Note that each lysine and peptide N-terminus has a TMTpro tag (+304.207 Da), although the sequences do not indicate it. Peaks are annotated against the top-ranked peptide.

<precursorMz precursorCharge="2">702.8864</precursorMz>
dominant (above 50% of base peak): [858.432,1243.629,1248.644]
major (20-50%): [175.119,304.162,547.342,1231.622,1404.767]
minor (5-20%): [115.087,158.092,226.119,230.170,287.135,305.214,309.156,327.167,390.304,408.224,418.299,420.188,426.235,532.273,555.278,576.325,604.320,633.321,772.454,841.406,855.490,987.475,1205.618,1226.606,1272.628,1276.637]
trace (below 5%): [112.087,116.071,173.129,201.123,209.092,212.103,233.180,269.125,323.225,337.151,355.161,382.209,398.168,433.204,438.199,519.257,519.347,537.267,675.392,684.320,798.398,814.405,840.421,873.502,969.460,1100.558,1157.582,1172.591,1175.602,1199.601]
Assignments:
175.119 y1
304.162 y2
433.204 y3
532.273 y4
633.321 y5
858.432 y7
987.475 y8
418.299 b1
547.342 b2
772.454 b4
873.502 b5
158.092 y1-NH3
287.135 y2-NH3
840.421 y7-H2O
841.406 y7-NH3
969.460 y8-H2O
855.490 b5-H2O
390.304 a1
519.347 a2
1404.767 p
309.156 internal PQT-H2O
327.167 internal PQT
337.151 internal EPQ-H2O
355.161 internal EPQ
426.235 internal PQTV
555.278 internal PQTVE
684.320 internal PQTVEE
112.087 immonium R-NH3
305.214 cleaved tag
Peptide: LEPQTVEER
Match probability: 99%
Modified residues: only the fixed ones | Precursor error: +0.1 ppm | Explained intensity: 52% | Cleavages seen: 7 of 8 | Source protein: Obscurin (OBSCN, Q5VST9) | Residues: 1994-2002 | Neutral mass: 1403.758 Da

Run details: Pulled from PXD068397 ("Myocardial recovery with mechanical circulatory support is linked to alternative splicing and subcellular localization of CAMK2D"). The sample was obtained from Homo sapiens. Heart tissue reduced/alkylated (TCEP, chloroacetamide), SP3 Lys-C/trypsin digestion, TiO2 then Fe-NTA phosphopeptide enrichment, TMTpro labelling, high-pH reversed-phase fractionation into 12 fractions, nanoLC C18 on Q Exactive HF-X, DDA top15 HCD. The proteins underwent trypsin digestion. Analysis was carried out on Q Exactive HF-X. Note that fragments of known charge are reported as if singly charged.